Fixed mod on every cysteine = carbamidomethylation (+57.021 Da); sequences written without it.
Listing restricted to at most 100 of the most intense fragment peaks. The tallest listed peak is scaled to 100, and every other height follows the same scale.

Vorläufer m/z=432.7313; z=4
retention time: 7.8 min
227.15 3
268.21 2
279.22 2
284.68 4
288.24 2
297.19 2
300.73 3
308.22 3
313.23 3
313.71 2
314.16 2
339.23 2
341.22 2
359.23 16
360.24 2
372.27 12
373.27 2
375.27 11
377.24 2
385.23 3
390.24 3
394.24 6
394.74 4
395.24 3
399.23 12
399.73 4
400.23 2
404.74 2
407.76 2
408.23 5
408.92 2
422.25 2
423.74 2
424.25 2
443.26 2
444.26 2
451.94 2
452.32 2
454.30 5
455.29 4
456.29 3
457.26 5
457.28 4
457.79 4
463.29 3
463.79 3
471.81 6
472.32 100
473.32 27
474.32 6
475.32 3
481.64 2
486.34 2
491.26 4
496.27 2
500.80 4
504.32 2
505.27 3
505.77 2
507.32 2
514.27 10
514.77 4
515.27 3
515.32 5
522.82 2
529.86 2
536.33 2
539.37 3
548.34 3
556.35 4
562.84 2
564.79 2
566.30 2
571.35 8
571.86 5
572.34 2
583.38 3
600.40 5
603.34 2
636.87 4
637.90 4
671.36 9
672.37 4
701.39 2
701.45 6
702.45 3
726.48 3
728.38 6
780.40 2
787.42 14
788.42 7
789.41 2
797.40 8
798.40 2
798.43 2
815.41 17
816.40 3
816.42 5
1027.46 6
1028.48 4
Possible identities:
* SRKPSDGSPDTKPSRL (99%)
Calculated monoisotopic mass: 1726.8962 Da
Mass error: -0.1 ppm
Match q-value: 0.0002
From protein: Proline-rich protein PRCC (PRCC, Q92733)
Residues: 205-220
Species: Homo sapiens
Observed mass: 1726.896 Da
Stretches of unproven order: S1-K3, P4-S5, P9-D10, R15-L16
What each peak is: y2 (288.24) | b3 (372.27) | b3 iso1 (373.27) | y3 (375.27) | b8-H2O++ (399.23) | y4-H2O (454.30) | y4 (472.32) | y4 iso1 (473.32) | b10++ (514.27) | b5 (556.35) | y5 (600.40) | b6 (671.36) | b6 iso1 (672.37) | y6 (701.45) | y6 iso1 (702.45) | b7 (728.38) | a8 (787.42) | b8-H2O (797.40) | b8-H2O iso1 (798.40) | b8 (815.41) | b10 (1027.46) | b10 iso1 (1028.48)

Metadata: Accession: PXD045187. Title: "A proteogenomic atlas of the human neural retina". Organism: Homo sapiens. The proteins underwent chymotrypsin digestion. Tandem mass spectra were obtained on timsTOF Pro 2. Low-resolution MS/MS; allow 0.5 m/z on fragment masses.